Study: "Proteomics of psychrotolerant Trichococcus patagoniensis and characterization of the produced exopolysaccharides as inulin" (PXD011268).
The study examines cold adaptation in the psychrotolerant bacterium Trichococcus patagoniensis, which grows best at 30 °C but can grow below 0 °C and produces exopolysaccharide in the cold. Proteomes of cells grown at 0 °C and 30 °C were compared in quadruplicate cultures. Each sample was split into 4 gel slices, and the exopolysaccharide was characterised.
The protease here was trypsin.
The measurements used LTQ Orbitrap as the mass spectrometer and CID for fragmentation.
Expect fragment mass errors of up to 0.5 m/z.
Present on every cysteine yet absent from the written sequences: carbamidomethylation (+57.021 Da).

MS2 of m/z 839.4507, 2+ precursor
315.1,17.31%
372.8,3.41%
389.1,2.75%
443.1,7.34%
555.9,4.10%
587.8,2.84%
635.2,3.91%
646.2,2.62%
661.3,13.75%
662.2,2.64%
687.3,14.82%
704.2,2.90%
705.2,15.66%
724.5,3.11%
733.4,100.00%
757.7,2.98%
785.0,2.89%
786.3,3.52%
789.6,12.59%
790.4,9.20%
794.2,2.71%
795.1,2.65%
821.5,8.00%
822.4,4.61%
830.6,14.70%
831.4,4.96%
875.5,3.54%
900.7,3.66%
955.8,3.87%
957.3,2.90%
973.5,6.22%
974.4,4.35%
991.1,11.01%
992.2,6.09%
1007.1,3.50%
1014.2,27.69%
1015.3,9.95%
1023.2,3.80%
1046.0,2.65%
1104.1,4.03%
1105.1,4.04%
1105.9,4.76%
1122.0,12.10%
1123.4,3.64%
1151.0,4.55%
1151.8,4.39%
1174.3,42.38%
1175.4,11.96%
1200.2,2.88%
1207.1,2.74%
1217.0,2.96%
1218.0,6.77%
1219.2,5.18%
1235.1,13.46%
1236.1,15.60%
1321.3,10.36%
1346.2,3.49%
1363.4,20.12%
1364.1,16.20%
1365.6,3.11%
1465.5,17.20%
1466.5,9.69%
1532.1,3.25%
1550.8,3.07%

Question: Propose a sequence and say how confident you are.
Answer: VIGSFCGGNVMLKPAK
Posterior probability: 0.99
Other possibilities: nothing close

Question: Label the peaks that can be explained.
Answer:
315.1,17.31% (y3)
372.8,3.41% (?)
389.1,2.75% (?)
443.1,7.34% (y4)
555.9,4.10% (?)
587.8,2.84% (?)
635.2,3.91% (?)
646.2,2.62% (b6-H2O)
661.3,13.75% (y12(2+))
662.2,2.64% (?)
687.3,14.82% (y6)
704.2,2.90% (?)
705.2,15.66% (y13(2+))
724.5,3.11% (?)
733.4,100.00% (y14(2+))
757.7,2.98% (?)
785.0,2.89% (?)
786.3,3.52% (y7)
789.6,12.59% (y15(2+))
790.4,9.20% (?)
794.2,2.71% (?)
795.1,2.65% (?)
821.5,8.00% (?)
822.4,4.61% (?)
830.6,14.70% (?)
831.4,4.96% (?)
875.5,3.54% (?)
900.7,3.66% (?)
955.8,3.87% (?)
957.3,2.90% (y9)
973.5,6.22% (?)
974.4,4.35% (?)
991.1,11.01% (b10)
992.2,6.09% (b10 13C)
1007.1,3.50% (?)
1014.2,27.69% (y10)
1015.3,9.95% (y10 13C)
1023.2,3.80% (?)
1046.0,2.65% (?)
1104.1,4.03% (b11-H2O)
1105.1,4.04% (?)
1105.9,4.76% (?)
1122.0,12.10% (?)
1123.4,3.64% (?)
1151.0,4.55% (?)
1151.8,4.39% (?)
1174.3,42.38% (y11)
1175.4,11.96% (y11 13C)
1200.2,2.88% (?)
1207.1,2.74% (?)
1217.0,2.96% (?)
1218.0,6.77% (?)
1219.2,5.18% (?)
1235.1,13.46% (?)
1236.1,15.60% (?)
1321.3,10.36% (y12)
1346.2,3.49% (?)
1363.4,20.12% (b13)
1364.1,16.20% (?)
1365.6,3.11% (?)
1465.5,17.20% (y14)
1466.5,9.69% (y14 13C)
1532.1,3.25% (?)
1550.8,3.07% (?)

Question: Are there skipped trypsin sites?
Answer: None present.

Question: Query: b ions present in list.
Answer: b10 and b13.

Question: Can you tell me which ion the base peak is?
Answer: The signal at m/z 733.4 corresponds to y14(2+), namely the last 14 residues (GSFCGGNVMLKPAK), charge 2+.

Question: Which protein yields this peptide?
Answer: Small ribosomal subunit protein uS5 (rpsE, A0A2T5IP79), residues 85 to 100.